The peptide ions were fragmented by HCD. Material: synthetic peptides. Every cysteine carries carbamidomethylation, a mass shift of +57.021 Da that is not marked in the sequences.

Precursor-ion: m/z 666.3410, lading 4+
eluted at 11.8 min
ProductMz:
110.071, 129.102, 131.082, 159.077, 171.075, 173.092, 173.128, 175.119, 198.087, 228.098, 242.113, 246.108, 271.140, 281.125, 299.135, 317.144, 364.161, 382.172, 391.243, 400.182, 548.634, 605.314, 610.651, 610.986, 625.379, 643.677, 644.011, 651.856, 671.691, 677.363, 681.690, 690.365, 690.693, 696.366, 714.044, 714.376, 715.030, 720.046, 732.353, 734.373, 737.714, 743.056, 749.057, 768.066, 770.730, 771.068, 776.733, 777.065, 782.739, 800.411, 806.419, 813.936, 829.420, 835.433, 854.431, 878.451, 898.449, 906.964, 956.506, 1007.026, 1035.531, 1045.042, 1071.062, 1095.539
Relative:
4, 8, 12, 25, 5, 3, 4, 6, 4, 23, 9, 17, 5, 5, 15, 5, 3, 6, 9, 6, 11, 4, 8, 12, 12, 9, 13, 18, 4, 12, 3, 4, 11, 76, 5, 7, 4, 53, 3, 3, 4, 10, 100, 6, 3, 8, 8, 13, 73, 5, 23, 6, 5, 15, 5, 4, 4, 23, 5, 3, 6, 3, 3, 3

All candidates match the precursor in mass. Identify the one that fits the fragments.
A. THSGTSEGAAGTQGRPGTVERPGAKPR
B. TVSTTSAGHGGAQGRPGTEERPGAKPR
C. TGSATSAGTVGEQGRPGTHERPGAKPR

The peptide is TGSATSAGTVGEQGRPGTHERPGAKPR (C). Totals of matched b and y ions: 4 for A, 4 for B and 18 for C.

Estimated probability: 0.99
Interpreted peaks: 110.071 -> Imm-H | 131.082 -> a2 | 159.077 -> b2 | 173.092 -> internal AT | 175.119 -> y1 | 228.098 -> b3-H2O | 246.108 -> b3 | 299.135 -> b4-H2O | 317.144 -> b4 | 391.243 -> y7++ | 400.182 -> b5-H2O | 548.634 -> y15+++ | 610.651 -> y17+++ | 610.986 -> y17+++ isotope | 625.379 -> y6 | 643.677 -> y18+++ | 644.011 -> y18+++ isotope | 651.856 -> y12++ | 677.363 -> y19+++ | 696.366 -> y20+++ | 720.046 -> y21+++ | 749.057 -> y22+++ | 782.739 -> y23+++ | 806.419 -> y24+++ | 813.936 -> y15-NH3++ | 835.433 -> y25+++ | 854.431 -> y26+++ | 878.451 -> y16-NH3++ | 906.964 -> y17-NH3++ | 956.506 -> y18-NH3++ | 1007.026 -> y19-NH3++ | 1035.531 -> y20-NH3++ | 1071.062 -> y21-NH3++